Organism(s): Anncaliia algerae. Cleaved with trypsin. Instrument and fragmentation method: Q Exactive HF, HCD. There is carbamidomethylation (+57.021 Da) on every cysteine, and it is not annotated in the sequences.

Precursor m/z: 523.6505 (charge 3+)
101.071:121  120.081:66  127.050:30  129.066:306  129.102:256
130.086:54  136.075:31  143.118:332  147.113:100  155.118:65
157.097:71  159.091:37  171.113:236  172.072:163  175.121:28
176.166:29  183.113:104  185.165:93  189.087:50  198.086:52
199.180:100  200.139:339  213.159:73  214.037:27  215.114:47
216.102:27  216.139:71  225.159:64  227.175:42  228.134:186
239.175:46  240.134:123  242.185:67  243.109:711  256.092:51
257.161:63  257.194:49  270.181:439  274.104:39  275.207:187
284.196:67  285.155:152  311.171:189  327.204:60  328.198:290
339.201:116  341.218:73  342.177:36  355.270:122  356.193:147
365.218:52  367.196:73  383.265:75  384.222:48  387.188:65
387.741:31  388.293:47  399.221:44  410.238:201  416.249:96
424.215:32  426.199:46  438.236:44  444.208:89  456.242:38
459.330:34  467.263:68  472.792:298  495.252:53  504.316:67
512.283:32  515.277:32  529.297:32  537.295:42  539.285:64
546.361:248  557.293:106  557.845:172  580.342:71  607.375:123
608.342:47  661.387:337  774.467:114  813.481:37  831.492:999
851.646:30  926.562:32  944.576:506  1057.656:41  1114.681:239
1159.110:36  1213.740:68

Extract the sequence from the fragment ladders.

The precursor sits at m/z 523.6505 with charge 3+, so the neutral mass is 1567.930 Da.

The y series is read from the C-terminus and starts from water plus a proton (19.018):
y1 147.113: +128.095 = K
y2 275.207: +128.094 = K
y3 388.293: +113.086 = L/I
y4 459.330: +71.037 = A
y5 546.361: +87.031 = S
y6 661.387: +115.026 = D
y7 774.467: +113.080 = L/I
y8 831.492: +57.025 = G
y9 944.576: +113.084 = L/I
y10 1057.656: +113.080 = L/I
y11 1114.681: +57.025 = G
y12 1213.740: +99.059 = V
Beyond the last y ion, up to the whole peptide (MH+): 355.20 = a gap, not read here

Take a proton (1.007) as the start and read the b series from the N-terminus:
b ion 129.066: +128.059 = a gap consistent with Q, or A + G
b ion 243.109: +114.043 = N
b ion 356.193: +113.084 = L/I
b ion 512.283: +156.090 = a gap consistent with R, or G + V

So far the sequence reads (128.059 Da)NLVGLLGLDSALKK, with masses in place of the unread parts. Read L as L or I.

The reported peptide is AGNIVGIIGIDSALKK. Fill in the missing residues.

The gap of 128.059 is AG, calculated 128.059.
Peptide mass: 1567.930 Da (calculated).

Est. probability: 99%
Matched peaks: 101.071 a(2), 129.066 b(2), 129.102 y(1)-H2O, 130.086 y(1)-NH3, 143.118 int. GI-CO, 147.113 y(1), 157.097 int. VG, 171.113 int. GI, 172.072 int. GN, 185.165 int. IV-CO, 199.180 int. II-CO, 200.139 int. NI-CO, 213.159 int. IV, 215.114 a(3), 227.175 int. II, 228.134 int. NI, 242.185 int. LK, 243.109 b(3), 256.092 int. DSA-H2O, 270.181 int. IVG, 274.104 int. DSA, 275.207 y(2), 284.196 int. GII, 285.155 int. GNI, 327.204 int. NIV, 328.198 a(4), 341.218 int. GIIG, 356.193 b(4), 383.265 int. IVGI, 384.222 int. GNIV, 387.188 int. IDSA, 387.741 y(7)²⁺, 388.293 y(3), 399.221 int. IGID, 416.249 y(8)²⁺, 438.236 b(5)-NH3, 459.330 y(4), 472.792 y(9)²⁺, 495.252 b(6)-NH3, 512.283 b(6), 546.361 y(5), 557.845 y(11)²⁺, 607.375 y(12)²⁺, 608.342 b(7)-NH3, 661.387 y(6), 774.467 y(7), 813.481 y(8)-H2O, 831.492 y(8), 926.562 y(9)-H2O, 944.576 y(9), 1057.656 y(10), 1114.681 y(11), 1213.740 y(12)